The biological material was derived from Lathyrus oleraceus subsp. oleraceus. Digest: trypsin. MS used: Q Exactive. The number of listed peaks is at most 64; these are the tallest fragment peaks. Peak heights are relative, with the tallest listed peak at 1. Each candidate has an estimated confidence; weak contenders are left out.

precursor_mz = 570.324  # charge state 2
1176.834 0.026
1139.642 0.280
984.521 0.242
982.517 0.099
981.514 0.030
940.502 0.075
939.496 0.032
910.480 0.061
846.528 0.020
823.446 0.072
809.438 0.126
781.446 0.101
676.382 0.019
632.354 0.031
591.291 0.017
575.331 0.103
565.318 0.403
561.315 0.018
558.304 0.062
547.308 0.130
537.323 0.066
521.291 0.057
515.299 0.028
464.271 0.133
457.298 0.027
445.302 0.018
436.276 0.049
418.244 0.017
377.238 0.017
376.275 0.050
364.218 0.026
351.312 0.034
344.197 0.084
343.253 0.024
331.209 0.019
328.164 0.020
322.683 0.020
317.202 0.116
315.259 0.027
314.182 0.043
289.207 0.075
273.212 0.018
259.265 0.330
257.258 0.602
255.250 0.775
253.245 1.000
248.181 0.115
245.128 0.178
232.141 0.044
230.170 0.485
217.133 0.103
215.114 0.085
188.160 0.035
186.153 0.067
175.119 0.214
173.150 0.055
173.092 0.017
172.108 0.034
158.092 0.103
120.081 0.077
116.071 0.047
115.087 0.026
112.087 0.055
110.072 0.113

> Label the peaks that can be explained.
175.119,y1 +R
232.141,y2 +G
331.209,y3 +V
575.331,y5 +PF
676.382,y6 +T
823.446,y7 +F
317.202,b1 +(+229.16)-S
464.271,b2 +F
565.318,b3 +T
809.438,b5 +PF
158.092,y1-NH3
215.114,y2-NH3
314.182,y3-NH3
558.304,y5-NH3
547.308,b3-H2O
289.207,a1
436.276,a2
537.323,a3
781.446,a5
561.315,prec-H2O^2+
1139.642,prec
344.197,int PFV
112.087,imm R-NH3
120.081,imm F
230.170,intact tag

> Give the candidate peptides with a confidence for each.
(+229.16)-SFTPFVGR
Probability: 99%
Runners-up: n/a

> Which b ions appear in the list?
b1, b2, b3 and b5.